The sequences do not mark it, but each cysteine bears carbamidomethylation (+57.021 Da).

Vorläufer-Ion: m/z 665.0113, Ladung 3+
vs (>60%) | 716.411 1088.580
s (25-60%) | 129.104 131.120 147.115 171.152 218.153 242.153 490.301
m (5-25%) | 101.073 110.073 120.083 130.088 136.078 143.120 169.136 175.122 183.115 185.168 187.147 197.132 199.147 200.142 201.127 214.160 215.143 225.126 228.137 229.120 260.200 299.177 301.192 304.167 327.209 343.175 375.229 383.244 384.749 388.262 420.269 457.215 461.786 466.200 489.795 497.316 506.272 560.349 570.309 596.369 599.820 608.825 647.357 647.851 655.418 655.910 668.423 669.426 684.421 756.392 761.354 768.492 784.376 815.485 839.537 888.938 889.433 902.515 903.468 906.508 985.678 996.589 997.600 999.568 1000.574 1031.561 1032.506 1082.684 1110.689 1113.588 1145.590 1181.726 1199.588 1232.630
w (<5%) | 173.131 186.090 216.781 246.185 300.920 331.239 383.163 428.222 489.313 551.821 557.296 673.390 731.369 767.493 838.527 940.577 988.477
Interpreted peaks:
m/z 147.115: y1 +K
m/z 246.185: y2 +V
m/z 383.244: y3 +H
m/z 596.369: y6 +GGV
m/z 756.392: y7 +C
m/z 903.468: y8 +F
m/z 1032.506: y9 +E
m/z 1145.590: y10 +L
m/z 1232.630: y11 +S
m/z 784.376: y14(2+) +GDY
m/z 199.147: b2 +VV
m/z 327.209: b3 +Q
m/z 129.104: y1-H2O
m/z 130.088: y1-NH3
m/z 888.938: y16-H2O(2+)
m/z 889.433: y16-NH3(2+)
m/z 171.152: a2
m/z 101.073: Q immonium
m/z 110.073: H immonium
m/z 120.083: F immonium
m/z 136.078: Y immonium
Peptide: VVQVGDYSLEFCGGVHVK (confidence 0.99)
Formula: C89H137N23O27S; Calculated mass: 1991.9775 Da; Intensity explained: 25%; Bonds covered: 12 of 17; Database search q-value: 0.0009; Source protein: Alanine--tRNA ligase (alaS, A0A1D2KAI1); Protein's organism: Brochothrix thermosphacta; Order not fixed by the main ion series: G5-Y7, G13-V15
Another precursor seems to contribute: IQGESVPLMDIK, 2+, precursor 665.37. Ions: b2 242.153, y2 260.200, b3 299.177, y3 375.229, b4 428.222, y4 506.272, y6 716.411, y7 815.485, y8 902.515, y9 1031.561, y10 1088.580

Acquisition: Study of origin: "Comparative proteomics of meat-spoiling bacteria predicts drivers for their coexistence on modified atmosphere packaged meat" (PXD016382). Recorded for this sample: material: bacterial cells; medium: meat simulation medium; time: exponential growth phase. The proteins underwent trypsin digestion. Measured on Q Exactive HF-X (HCD).